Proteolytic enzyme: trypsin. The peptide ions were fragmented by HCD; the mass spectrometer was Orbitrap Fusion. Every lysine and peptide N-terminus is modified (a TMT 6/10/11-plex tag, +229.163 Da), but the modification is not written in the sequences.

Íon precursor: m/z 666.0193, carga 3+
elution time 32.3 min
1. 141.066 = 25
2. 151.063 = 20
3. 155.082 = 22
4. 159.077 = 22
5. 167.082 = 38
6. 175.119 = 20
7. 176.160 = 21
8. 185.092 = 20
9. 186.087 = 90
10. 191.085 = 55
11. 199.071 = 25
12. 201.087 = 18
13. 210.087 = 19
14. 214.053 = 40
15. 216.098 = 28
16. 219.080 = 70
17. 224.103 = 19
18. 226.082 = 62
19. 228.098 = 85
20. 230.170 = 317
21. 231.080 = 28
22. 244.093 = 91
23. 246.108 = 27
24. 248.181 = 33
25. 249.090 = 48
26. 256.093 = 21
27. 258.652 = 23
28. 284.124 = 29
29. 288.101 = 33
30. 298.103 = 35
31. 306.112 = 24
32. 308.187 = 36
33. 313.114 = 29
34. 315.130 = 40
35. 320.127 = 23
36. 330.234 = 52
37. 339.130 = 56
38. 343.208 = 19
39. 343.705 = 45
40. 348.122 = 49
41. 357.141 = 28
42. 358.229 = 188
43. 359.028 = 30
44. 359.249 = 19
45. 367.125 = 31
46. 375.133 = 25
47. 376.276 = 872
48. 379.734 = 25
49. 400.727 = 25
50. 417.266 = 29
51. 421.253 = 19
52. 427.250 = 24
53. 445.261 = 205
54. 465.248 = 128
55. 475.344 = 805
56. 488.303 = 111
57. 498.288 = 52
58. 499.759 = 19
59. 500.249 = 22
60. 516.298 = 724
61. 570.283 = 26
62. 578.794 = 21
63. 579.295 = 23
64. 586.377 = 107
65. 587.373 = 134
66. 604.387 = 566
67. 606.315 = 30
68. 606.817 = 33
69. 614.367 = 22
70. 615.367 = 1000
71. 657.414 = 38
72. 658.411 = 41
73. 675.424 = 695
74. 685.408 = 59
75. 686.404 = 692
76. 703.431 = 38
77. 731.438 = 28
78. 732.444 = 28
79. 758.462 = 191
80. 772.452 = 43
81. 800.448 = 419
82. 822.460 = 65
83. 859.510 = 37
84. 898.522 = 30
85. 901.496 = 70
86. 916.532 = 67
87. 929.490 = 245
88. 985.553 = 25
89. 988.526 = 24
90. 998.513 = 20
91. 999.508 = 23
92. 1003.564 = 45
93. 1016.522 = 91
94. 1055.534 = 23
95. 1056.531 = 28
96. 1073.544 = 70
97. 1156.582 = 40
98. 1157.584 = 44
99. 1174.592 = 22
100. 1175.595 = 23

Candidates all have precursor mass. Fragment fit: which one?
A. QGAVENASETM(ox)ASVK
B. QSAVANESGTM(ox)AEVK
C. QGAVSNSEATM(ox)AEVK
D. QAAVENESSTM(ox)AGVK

B. b and y ions matched in the spectrum: 3 for A, 15 for B, 8 for C and 3 for D.

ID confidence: confident, 99%
Ion assignments:
141.066 int SA-H2O
159.077 int SA
186.087 int AN
191.085 int M(ox)A-CO
201.087 int AE
216.098 int NE-CO
219.080 int M(ox)A
226.082 int NE-H2O
228.098 int SGT-H2O
230.170 cleaved tag
231.080 int TM(ox)-H2O
244.093 int NE
246.108 int SGT
249.090 int TM(ox)
288.101 int GTM(ox)-H2O
306.112 int GTM(ox)
315.130 int ANE
320.127 int TM(ox)A
330.234 a1
348.122 int M(ox)AE
358.229 b1
359.249 y1-NH3
376.276 y1
417.266 a2
427.250 b2-H2O
445.261 b2
475.344 y2
488.303 a3
498.288 b3-H2O
516.298 b3
586.377 y3-H2O
587.373 a4
604.387 y3
615.367 b4
657.414 y4-H2O
658.411 a5
675.424 y4
686.404 b5
758.462 y5-CH4SO
772.452 a6
800.448 b6
822.460 y5
859.510 y6-CH4SO
901.496 a7
916.532 y7-CH4SO
929.490 b7
988.526 a8
998.513 b8-H2O
999.508 b8-H2O iso1
1003.564 y8-CH4SO
1016.522 b8
1055.534 b9-H2O
1056.531 b9-H2O iso1
1073.544 b9
1156.582 b10-H2O
1157.584 b10-H2O iso1
1174.592 b10
1175.595 b10 iso1